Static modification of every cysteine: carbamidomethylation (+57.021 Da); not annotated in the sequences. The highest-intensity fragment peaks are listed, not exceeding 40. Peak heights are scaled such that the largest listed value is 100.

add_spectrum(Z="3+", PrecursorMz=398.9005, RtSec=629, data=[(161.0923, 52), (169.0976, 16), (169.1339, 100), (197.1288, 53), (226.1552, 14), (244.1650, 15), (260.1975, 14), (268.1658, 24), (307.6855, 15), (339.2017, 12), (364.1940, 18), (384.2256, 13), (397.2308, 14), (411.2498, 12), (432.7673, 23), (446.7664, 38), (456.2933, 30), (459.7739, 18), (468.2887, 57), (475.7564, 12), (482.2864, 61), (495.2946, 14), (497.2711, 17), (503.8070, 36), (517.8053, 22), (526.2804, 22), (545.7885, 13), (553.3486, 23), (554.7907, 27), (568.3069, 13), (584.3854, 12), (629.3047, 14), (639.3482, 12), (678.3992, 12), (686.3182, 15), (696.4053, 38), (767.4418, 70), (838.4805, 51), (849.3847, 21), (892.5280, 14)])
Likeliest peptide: KPAVEKAPAAAAA, 0.70 / something unlisted, 0.30
Observed mass: 1193.680 Da
Peaks accounted for:
161.0923 y2 +AA
226.1552 b2 +KP
411.2498 b8++
892.5280 b9 +A
446.7664 b9++
482.2864 b10++ +A
517.8053 b11++ +A
268.1658 int. PAV

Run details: The sample derives from Nicotiana benthamiana. Recorded for this sample: material: leaf; treatment: AZD-8055 (TOR inhibitor); dose: 10 µM. The digesting enzyme was trypsin. Spectra were recorded on Q Exactive using HCD fragmentation.